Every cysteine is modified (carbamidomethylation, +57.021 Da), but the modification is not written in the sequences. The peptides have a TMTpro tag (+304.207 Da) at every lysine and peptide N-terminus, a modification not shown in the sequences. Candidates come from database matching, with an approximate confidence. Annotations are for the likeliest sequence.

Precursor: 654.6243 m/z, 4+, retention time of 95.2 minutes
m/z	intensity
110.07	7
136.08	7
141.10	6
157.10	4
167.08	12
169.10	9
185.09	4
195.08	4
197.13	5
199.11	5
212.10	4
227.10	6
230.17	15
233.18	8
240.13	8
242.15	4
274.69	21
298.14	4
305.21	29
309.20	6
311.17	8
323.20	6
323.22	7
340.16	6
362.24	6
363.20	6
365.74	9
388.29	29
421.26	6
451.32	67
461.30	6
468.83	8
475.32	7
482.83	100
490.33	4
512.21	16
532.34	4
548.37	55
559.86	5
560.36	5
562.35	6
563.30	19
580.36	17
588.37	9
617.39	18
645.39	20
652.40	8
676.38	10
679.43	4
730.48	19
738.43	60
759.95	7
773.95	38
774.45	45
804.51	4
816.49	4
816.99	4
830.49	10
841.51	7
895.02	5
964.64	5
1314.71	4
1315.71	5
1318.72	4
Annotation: 451.32 y1+ +K | 548.37 y2+ +P | 274.69 y2++ | 362.24 b1+ +G | 475.32 b2+ +L | 532.34 b3+ +G | 964.64 b4+ +K | 482.83 b4++ | 559.86 b6++ +PG | 588.37 b7++ +G | 652.40 b8++ +Q | 738.43 b10++ +GD | 773.95 b11++ +A | 830.49 b12++ +I | 617.39 y3-H3PO4+ | 309.20 y3-H3PO4++ | 730.48 y4-H3PO4+ | 365.74 y4-H3PO4++ | 212.10 internal PGG | 242.15 internal IQ | 340.16 internal PGGQ | 490.33 internal GK | 512.21 internal PGGQGD | 305.21 cleaved tag | 560.36 b6++ isotope | 774.45 b11++ isotope
Call: GLGKPGGQGDAIQLS[Phospho]PK 0.99
Molecular formula: C94[13C]21H195N24[15N]6O35P
Monoisotopic mass: 2614.4665 Da
Protein match: Rho guanine nucleotide exchange factor 16 (ARHGEF16, Q5VV41)
Measured neutral mass: 2614.468 Da
Residues whose order the peaks leave open: P5-G6, G9-D10, Q13-S15

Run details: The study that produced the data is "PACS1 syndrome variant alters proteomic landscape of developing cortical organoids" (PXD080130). The sample was sourced from Homo sapiens. Digested with trypsin. Instrument: Orbitrap Fusion Lumos; fragmentation: HCD.